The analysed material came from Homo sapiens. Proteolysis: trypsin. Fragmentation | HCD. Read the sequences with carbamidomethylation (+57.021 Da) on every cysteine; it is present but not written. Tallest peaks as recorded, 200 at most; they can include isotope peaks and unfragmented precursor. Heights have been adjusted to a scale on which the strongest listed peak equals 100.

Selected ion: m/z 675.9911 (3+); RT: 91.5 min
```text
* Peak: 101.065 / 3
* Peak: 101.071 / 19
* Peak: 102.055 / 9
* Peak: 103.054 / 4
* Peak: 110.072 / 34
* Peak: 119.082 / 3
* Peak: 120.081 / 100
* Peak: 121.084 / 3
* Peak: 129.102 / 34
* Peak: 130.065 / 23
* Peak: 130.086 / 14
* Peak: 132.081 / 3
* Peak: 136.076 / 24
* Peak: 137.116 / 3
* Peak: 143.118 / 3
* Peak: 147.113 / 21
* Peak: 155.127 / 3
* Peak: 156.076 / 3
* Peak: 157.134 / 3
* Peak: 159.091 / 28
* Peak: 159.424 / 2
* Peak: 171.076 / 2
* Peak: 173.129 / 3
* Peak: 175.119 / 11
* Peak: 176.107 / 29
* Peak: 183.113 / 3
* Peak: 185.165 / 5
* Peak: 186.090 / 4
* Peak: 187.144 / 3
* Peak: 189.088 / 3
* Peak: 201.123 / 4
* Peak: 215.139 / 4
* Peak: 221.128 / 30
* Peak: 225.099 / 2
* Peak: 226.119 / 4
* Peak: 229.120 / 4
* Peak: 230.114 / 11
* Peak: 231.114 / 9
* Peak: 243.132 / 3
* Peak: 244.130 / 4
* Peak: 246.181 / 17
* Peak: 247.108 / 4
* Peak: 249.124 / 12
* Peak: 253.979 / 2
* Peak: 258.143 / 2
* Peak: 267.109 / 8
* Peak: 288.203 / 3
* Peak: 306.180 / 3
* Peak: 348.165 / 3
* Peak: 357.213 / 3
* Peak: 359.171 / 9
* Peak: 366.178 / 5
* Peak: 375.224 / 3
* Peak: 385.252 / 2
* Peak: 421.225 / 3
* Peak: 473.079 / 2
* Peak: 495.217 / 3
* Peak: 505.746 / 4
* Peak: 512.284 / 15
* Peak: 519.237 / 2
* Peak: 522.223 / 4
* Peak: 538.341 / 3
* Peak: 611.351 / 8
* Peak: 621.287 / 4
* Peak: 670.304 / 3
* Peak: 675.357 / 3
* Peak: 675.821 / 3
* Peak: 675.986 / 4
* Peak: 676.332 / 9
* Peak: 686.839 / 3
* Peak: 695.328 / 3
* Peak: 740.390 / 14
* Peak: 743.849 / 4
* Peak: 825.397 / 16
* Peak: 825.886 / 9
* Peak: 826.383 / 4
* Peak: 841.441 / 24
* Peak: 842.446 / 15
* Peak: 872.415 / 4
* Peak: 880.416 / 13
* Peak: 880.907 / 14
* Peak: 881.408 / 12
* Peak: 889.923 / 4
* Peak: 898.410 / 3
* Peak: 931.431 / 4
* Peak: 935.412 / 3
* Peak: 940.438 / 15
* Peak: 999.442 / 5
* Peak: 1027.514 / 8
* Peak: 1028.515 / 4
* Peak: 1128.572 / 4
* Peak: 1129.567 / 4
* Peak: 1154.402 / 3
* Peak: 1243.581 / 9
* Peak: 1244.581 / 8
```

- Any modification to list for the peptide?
  Yes, this peptide carries deamidation on N7.

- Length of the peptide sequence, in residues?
  16 residues.

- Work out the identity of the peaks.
  y1+ at 147.113, y2+ at 246.181, y3+ at 375.224, y4+ at 512.284, y5+ at 611.351, y5++ at 306.180, y6+ at 740.390, y7+ at 841.441, y7++ at 421.225, y8+ at 1027.514, y9+ at 1128.572, y10+ at 1243.581, y13++ at 825.397, b2+ at 249.124, b8+ at 999.442, b15++ at 940.438, y1-H2O+ at 129.102, y1-NH3+ at 130.086, y3-H2O+ at 357.213, y8-NH3++ at 505.746, y14-H2O++ at 880.416, b2-H2O+ at 231.114, b3-H2O+ at 359.171, b15-H2O++ at 931.431, a2+ at 221.128, prec+++ at 675.986, int. EV-CO at 201.123, int. EV at 229.120, int. TQ at 230.114, int. DK at 244.130, int. HE at 267.109, int. EVH-H2O at 348.165, int. EVH at 366.178, int. EVHE at 495.217, int. YDKN(deam) at 522.223, imm Q at 101.071, imm E at 102.055, imm H at 110.072, imm F at 120.081, imm Y at 136.076, imm W at 159.091, imm F isotope at 121.084, y7+ isotope at 842.446, y8+ isotope at 1028.515, y9+ isotope at 1129.567, y10+ isotope at 1244.581

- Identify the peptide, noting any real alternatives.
  FTQYDKN(deam)TWTEVHEVK
Reliability: near certain